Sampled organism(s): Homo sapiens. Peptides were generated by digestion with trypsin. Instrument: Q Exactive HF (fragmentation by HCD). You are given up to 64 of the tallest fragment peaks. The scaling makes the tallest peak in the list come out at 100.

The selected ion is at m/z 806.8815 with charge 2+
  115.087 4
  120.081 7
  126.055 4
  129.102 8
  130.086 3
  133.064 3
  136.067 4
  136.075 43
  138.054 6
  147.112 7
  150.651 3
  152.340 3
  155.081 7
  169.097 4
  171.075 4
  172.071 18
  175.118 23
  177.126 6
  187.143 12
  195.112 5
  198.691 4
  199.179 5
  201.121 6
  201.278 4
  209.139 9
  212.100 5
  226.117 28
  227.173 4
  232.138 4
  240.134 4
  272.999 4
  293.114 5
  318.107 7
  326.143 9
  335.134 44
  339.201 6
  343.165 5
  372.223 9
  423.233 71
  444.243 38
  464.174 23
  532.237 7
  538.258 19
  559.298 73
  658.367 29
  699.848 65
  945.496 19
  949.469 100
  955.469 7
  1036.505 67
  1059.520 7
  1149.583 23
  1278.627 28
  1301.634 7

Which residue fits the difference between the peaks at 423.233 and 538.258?
Taking the difference yields 115.025, in agreement with asparagine (N) with deamidation, residue mass 115.027.

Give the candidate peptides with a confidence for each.
1. NGYELSPTAAAN[+0.9840]FTR	0.99

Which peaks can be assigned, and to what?
949.47 is y9, 423.23 is y3, 1036.51 is y10, 335.13 is b3, 136.08 is immonium Y, 1278.63 is y12, 464.17 is b4, 175.12 is y1, 1149.58 is y11, 538.26 is y4, 172.07 is b2, 318.11 is b3-NH3, 120.08 is immonium F, 201.12 is int(LS), 293.11 is int(YE)

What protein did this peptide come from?
Proteasome subunit beta type-2 (PSMB2, P49721), residues 71 to 85.